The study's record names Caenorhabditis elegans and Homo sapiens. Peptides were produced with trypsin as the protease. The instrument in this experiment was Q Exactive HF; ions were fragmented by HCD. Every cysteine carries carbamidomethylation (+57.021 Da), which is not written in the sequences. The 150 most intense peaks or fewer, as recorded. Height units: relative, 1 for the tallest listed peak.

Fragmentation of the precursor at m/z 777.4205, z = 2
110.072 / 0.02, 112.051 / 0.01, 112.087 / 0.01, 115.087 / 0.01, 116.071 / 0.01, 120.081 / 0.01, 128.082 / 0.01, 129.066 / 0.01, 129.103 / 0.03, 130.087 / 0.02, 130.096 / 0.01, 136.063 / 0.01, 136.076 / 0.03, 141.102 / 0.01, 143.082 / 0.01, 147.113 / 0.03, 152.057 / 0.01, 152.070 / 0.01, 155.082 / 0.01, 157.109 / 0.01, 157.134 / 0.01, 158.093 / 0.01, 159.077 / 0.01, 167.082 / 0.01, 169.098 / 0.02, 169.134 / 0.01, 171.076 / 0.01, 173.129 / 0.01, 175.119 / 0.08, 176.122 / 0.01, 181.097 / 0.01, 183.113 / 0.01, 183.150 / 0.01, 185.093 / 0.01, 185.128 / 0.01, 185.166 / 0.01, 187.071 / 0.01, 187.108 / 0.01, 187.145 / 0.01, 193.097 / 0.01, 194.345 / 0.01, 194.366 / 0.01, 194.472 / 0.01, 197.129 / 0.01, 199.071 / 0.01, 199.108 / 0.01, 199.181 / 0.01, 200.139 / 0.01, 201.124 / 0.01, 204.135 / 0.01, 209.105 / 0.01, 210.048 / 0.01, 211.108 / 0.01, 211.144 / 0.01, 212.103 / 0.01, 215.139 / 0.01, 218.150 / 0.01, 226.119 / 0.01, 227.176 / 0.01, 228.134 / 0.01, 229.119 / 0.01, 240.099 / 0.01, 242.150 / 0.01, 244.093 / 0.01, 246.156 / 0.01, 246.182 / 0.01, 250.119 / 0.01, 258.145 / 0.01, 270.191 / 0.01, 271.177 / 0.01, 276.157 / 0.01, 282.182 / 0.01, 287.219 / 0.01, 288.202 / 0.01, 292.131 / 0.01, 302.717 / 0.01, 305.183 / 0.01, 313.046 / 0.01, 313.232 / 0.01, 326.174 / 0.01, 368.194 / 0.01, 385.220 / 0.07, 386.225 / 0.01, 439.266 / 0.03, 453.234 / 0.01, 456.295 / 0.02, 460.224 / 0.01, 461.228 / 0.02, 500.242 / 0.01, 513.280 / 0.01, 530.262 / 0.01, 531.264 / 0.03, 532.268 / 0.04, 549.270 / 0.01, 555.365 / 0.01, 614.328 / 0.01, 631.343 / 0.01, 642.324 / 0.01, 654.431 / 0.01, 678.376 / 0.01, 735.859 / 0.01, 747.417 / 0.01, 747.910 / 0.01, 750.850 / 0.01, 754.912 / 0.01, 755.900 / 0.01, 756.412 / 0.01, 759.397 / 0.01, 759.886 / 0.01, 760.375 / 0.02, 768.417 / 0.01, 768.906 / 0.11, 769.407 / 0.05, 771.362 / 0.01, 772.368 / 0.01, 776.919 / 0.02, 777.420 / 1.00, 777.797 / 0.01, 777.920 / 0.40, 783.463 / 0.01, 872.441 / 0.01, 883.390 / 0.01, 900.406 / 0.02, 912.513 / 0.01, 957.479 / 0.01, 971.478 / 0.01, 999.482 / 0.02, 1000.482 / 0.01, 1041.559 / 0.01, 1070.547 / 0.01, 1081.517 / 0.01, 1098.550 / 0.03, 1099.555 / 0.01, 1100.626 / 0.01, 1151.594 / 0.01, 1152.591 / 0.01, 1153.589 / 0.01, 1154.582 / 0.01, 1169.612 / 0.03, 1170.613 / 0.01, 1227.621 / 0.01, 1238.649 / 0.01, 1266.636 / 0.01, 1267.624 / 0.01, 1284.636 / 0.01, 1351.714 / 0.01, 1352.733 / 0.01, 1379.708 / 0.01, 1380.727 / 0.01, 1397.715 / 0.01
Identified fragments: y(1) (175.119), y(2) (288.202), y(4) (456.295), y(5) (555.365), y(6) (654.431), y(7) (783.463), y(8) (912.513), y(9) (1041.559), y(10) (1169.612), y(11) (1284.636), y(12) (1397.715), b(2) (270.191), b(3) (385.220), b(4) (513.280), b(5) (642.324), b(6) (771.362), b(7) (900.406), b(8) (999.482), b(8)^2 (500.242), b(9) (1098.550), b(11) (1266.636), b(12) (1379.708), y(1)-H2O (157.109), y(1)-NH3 (158.093), y(2)-NH3 (271.177), y(4)-NH3 (439.266), y(10)-H2O (1151.594), y(10)-NH3 (1152.591), y(11)-NH3 (1267.624), b(3)-NH3 (368.194), b(7)-NH3 (883.390), b(9)-NH3 (1081.517), a(5) (614.328), a(8) (971.478), a(9) (1070.547), a(12) (1351.714), precursor-H2O^2 (768.417), precursor-NH3^2 (768.906), precursor^2 (777.420), PA-CO internal (141.102), AI-CO internal (157.134), PA internal (169.098), VP-CO internal (169.134), AI internal (185.128), VP internal (197.129), LD-CO internal (201.124), LD internal (229.119), DQ internal (244.093), PAI internal (282.182), immonium R-NH3 (112.087), y(1) iso1 (176.122), b(3) iso1 (386.225), precursor-NH3^2 iso1 (769.407), b(6) iso1 (772.368), precursor^2 iso1 (777.920), b(8) iso1 (1000.482), b(9) iso1 (1099.555), y(10)-NH3 iso1 (1153.589), y(10) iso1 (1170.613)
Match: RLDQEEEVVPAIR
Probability: 99%
Modifications: none
Formula: C66H112N20O23
Calculated monoisotopic mass: 1552.8209 Da
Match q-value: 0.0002
From protein: Calponin-homology (CH) domain-containing protein (fln-1, U4PBJ9)
Residues: 6-18
Species: Caenorhabditis elegans
Observed mass: 1552.826 Da